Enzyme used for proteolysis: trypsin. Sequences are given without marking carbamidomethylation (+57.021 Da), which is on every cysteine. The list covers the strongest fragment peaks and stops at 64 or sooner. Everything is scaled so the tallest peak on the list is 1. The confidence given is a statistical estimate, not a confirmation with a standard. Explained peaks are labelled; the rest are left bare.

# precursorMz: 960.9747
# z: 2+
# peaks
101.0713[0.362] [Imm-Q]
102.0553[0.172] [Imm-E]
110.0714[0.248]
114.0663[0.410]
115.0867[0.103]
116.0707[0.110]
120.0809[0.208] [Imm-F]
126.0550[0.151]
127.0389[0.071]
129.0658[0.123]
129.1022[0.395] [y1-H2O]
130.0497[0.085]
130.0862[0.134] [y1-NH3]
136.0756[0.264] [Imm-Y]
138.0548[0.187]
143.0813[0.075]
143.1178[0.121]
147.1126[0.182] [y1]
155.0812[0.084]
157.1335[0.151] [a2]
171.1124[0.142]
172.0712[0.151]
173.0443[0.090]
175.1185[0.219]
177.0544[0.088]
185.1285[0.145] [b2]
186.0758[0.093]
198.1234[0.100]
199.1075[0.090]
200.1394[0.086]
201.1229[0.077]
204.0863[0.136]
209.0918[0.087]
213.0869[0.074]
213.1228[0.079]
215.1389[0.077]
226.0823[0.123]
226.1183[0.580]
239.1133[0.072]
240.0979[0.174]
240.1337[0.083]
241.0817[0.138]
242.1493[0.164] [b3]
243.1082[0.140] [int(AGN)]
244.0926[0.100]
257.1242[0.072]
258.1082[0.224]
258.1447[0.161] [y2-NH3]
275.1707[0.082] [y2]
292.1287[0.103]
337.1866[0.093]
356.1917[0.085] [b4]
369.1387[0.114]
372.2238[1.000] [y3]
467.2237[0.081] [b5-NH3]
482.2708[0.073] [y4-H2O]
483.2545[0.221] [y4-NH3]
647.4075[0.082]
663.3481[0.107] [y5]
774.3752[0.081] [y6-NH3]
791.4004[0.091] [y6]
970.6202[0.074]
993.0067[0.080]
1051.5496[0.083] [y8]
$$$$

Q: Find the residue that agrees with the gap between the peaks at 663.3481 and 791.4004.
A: The spacing of 128.0523 matches glutamine (Q), whose residue mass is 128.0586.

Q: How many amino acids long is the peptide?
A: A total of 16 residues.

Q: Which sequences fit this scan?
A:
1) LAGNQEQEFLQYQPQK (0.99)

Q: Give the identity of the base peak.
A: The signal at m/z 372.2238 corresponds to y3, namely the last 3 residues (PQK), charge 1+.